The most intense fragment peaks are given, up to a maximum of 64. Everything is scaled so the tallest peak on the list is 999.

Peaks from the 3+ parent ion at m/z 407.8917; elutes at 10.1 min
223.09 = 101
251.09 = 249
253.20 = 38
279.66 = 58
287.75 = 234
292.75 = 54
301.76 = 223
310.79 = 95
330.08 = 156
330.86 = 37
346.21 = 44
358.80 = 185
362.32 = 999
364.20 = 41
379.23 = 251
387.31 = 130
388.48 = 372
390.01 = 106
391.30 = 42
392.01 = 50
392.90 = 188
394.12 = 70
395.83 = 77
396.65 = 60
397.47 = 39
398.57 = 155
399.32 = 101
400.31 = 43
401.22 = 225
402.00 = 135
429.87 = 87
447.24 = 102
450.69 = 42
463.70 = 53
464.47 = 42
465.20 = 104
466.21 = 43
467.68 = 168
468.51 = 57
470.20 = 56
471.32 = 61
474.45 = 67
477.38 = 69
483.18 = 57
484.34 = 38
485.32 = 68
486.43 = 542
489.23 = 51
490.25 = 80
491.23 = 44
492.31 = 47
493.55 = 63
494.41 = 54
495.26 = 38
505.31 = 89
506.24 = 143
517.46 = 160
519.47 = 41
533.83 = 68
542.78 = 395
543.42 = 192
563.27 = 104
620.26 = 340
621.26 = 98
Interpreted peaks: 223.09 = a2, 251.09 = b2, 301.76 = b5²⁺, 310.79 = y6²⁺, 330.08 = b6²⁺, 346.21 = b3-H2O, 358.80 = b7²⁺, 362.32 = y10³⁺, 364.20 = b3, 379.23 = y7²⁺, 429.87 = y8²⁺, 447.24 = b4-H2O, 465.20 = b4, 466.21 = b4 13C, 486.43 = y9²⁺, 489.23 = y4-NH3, 506.24 = y4, 542.78 = y10²⁺, 563.27 = y5, 620.26 = y6, 621.26 = y6 13C
Putative peptide: HLLTHGGPRPH
Confidence: very strong, 99%
Alternatives: n/a
Molecular formula: C54H84N20O13
Calculated mass: 1220.6527 Da
Precursor error: +0.5 ppm
Observed mass: 1220.653 Da
Residues the ladder does not order: P8-H11

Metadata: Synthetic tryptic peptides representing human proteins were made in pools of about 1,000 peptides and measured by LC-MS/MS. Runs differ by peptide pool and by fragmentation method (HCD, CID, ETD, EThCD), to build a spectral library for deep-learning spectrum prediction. The sample: run type: standard; material: synthetic tryptic peptide pool. Instrument = Orbitrap Fusion ETD; fragmentation = CID. Expect fragment mass errors of up to 0.5 m/z. The sample consists of synthetic peptides.